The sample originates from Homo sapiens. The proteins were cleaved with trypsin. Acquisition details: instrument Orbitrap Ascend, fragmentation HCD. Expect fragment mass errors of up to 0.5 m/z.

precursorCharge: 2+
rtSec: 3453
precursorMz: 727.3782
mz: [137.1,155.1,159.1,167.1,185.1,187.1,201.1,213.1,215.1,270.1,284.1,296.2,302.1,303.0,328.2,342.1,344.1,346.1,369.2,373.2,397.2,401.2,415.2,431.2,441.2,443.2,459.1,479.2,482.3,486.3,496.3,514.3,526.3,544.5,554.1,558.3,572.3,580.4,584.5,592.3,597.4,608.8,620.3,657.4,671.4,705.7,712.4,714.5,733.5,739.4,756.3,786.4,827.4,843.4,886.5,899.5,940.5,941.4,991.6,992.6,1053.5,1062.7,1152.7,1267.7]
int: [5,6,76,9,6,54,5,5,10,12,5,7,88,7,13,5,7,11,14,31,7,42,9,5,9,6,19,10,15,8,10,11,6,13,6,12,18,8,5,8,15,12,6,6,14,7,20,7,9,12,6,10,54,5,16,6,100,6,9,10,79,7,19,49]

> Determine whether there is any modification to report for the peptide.
Yes, modified as follows: a heavy SILAC label on K13.

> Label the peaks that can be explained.
155.1 -> y1 +K[Label:13C(6)15N(2)]; 270.1 -> y2 +D; 369.2 -> y3 +V; 482.3 -> y4 +L; 597.4 -> y5 +D; 712.4 -> y6 +D; 827.4 -> y7 +D; 940.5 -> y8 +L; 1053.5 -> y9 +I; 1152.7 -> y10 +V; 1267.7 -> y11 +D; 187.1 -> b2 +SV; 302.1 -> b3 +D; 401.2 -> b4 +V; 514.3 -> b5 +I; 137.1 -> y1-H2O; 580.4 -> y5-NH3; 284.1 -> b3-H2O; 496.3 -> b5-H2O; 159.1 -> a2; 373.2 -> a4; 486.3 -> a5; 714.5 -> a7; 941.4 -> y8 isotope

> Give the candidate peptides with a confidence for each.
SVDVILDDDLVDK[Label:13C(6)15N(2)]
Probability: 99%

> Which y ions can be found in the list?
y1, y2, y3, y4, y5, y6, y7, y8, y9, y10 and y11.

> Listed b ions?
b2, b3, b4 and b5.

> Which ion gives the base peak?
The ion at m/z 940.5 is y8, corresponding to the last 8 residues (LDDDLVDK), charge 1+.